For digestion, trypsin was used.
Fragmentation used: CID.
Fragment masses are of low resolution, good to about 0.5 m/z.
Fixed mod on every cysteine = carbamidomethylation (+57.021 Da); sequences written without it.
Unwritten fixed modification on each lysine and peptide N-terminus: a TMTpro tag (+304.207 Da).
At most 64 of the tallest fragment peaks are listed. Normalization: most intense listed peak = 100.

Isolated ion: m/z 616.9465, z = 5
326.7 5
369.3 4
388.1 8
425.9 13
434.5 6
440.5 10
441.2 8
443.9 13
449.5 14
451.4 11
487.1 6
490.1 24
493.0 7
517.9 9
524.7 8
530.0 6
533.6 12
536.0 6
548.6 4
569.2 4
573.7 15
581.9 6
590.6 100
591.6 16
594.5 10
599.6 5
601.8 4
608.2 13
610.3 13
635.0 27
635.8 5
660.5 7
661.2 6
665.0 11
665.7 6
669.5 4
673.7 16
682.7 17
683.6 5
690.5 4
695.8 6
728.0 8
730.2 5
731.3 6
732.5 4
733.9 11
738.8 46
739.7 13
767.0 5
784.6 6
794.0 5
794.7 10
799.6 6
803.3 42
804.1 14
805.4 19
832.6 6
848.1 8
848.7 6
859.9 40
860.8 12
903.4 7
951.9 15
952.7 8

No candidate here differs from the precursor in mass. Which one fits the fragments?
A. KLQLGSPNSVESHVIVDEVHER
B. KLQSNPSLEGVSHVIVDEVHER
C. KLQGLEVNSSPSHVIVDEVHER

Option B.

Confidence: firm, 99%
Interpreted peaks: 425.9 -> b_2²⁺; 441.2 -> y_3; 490.1 -> b_3²⁺; 533.6 -> b_4²⁺; 590.6 -> b_5²⁺; 660.5 -> y_11²⁺; 669.5 -> y_5; 682.7 -> b_7²⁺; 738.8 -> y_13²⁺ or b_8²⁺; 803.3 -> y_14²⁺; 848.1 -> b_18³⁺; 859.9 -> y_15²⁺; 951.9 -> y_17²⁺